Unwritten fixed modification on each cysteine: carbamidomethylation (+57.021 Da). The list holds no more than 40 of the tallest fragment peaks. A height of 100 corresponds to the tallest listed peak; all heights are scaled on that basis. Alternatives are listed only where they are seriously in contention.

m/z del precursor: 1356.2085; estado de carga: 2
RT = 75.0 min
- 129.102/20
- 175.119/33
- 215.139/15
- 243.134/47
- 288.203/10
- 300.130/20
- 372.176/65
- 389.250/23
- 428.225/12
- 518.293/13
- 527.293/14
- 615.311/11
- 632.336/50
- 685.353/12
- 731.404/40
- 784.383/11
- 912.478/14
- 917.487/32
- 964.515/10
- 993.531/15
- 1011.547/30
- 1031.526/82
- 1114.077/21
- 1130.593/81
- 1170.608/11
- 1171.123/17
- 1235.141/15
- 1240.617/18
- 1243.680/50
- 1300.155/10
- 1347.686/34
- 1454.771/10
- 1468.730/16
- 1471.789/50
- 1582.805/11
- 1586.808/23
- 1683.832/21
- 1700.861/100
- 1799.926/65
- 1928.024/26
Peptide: LEEIGGGQKVNDDIIVNWVNETLR
Assignment confidence: 99%
Monoisotopic mass: 2710.3926 Da
Error: +3.6 ppm
Matched intensity: 92%
Cleavages seen: 18 of 23
Source protein: Plastin-2 (LCP1, P13796)
Residues: 507-530
Species: Homo sapiens
Order not fixed by the main ion series: L1-E2, G5-Q8, D13-I14
Annotation: 175.119 -> y1 | 215.139 -> a2 | 243.134 -> b2 | 288.203 -> y2 | 300.130 -> GGGQ internal | 372.176 -> b3 | 389.250 -> y3 | 518.293 -> y4 | 615.311 -> y5-NH3 | 632.336 -> y5 | 731.404 -> y6 | 784.383 -> b8 | 912.478 -> b9 | 917.487 -> y7 | 964.515 -> y16++ | 993.531 -> b10-H2O | 1011.547 -> b10 | 1031.526 -> y8 | 1114.077 -> y20++ | 1130.593 -> y9 | 1170.608 -> y21++ | 1235.141 -> y22++ | 1240.617 -> b12 | 1243.680 -> y10 | 1347.686 -> precursor-NH3++ | 1454.771 -> y12-NH3 | 1468.730 -> b14 | 1471.789 -> y12 | 1586.808 -> y13 | 1683.832 -> y14-NH3 | 1700.861 -> y14 | 1799.926 -> y15 | 1928.024 -> y16

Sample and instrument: The sample was prepared from Homo sapiens. Sample details: clinical group: histologically normal; time: adult; material: natural killer cells; extract: basic reversed-phase peptide fractionation; method: basic reversed-phase fractionation, LTQ Orbitrap Elite; fraction: 20. MS/MS fragmentation: HCD.